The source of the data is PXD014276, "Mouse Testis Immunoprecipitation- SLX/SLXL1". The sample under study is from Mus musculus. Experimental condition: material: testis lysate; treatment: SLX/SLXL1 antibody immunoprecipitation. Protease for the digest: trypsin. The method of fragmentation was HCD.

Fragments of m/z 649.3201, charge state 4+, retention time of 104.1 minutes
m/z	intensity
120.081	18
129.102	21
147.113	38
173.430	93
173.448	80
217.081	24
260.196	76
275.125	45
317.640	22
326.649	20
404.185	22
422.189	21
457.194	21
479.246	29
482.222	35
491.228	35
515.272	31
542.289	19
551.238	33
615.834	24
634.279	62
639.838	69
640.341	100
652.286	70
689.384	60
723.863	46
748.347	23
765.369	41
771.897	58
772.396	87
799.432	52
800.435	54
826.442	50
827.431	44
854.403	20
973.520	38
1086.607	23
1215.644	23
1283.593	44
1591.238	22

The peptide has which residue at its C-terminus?
It is lysine (K).

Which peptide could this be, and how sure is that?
{"HHFETLTDAPTEELFHGSLGDIK": "99%"}

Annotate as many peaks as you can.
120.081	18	imm. F
129.102	21	y1-H2O
147.113	38	y1
173.430	93	?
173.448	80	?
217.081	24	internal TD
260.196	76	y2
275.125	45	b2
317.640	22	b5-H2O^2
326.649	20	b5^2
404.185	22	b3-H2O
422.189	21	b3
457.194	21	internal PTEE
479.246	29	?
482.222	35	b8-H2O^2
491.228	35	b8^2
515.272	31	?
542.289	19	?
551.238	33	b4
615.834	24	?
634.279	62	b5-H2O
639.838	69	?
640.341	100	?
652.286	70	b5
689.384	60	y7
723.863	46	?
748.347	23	?
765.369	41	b6
771.897	58	y14^2
772.396	87	y14^2 M+1
799.432	52	?
800.435	54	?
826.442	50	y8
827.431	44	?
854.403	20	?
973.520	38	y9
1086.607	23	y10
1215.644	23	y11
1283.593	44	?
1591.238	22	?